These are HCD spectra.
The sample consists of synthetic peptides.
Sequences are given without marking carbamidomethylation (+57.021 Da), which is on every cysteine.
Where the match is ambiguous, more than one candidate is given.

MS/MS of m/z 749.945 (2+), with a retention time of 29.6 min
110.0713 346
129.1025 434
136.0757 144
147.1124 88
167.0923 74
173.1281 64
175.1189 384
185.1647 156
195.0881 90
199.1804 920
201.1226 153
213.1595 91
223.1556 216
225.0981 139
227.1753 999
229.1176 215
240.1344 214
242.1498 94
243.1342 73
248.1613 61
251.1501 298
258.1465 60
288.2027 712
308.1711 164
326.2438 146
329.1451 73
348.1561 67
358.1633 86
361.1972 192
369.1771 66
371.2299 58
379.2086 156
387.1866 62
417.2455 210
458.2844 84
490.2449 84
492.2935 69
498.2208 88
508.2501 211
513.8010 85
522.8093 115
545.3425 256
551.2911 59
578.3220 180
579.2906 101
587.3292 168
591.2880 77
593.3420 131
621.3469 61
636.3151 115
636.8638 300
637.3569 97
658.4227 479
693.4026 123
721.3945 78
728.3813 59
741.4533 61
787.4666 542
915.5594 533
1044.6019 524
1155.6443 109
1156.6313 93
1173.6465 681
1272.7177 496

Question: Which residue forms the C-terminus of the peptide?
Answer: Arginine (R)

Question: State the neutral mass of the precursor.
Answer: Multiplying (m/z − 1.00728) by 2 gives a neutral mass of 1497.875 Da.

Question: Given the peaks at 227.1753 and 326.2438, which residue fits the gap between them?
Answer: The residue mass of valine (V) is 99.0684, which matches the gap of 99.0685.

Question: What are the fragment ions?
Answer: 175.1189 = y(1) +R, 288.2027 = y(2) +I, 417.2455 = y(3) +E, 545.3425 = y(4) +K, 658.4227 = y(5) +L, 787.4666 = y(6) +E, 915.5594 = y(7) +K, 458.2844 = y(7)^2+, 1044.6019 = y(8) +E, 522.8093 = y(8)^2+, 1173.6465 = y(9) +E, 587.3292 = y(9)^2+, 1272.7177 = y(10) +V, 636.8638 = y(10)^2+, 693.4026 = y(11)^2+ +L, 227.1753 = b(2) +LL, 326.2438 = b(3) +V, 513.8010 = y(8)-H2O^2+, 1155.6443 = y(9)-H2O, 578.3220 = y(9)-H2O^2+, 199.1804 = a(2), 185.1647 = int(LV-CO), 201.1226 = int(VE-CO), 213.1595 = int(LV), 229.1176 = int(VE), 240.1344 = int(EK-H2O), 243.1342 = int(EL), 258.1465 = int(EK), 358.1633 = int(VEE), 369.1771 = int(EEK-H2O), 371.2299 = int(KEL), 387.1866 = int(EEK)

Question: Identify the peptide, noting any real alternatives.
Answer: LLVEEKELKEIR - almost certain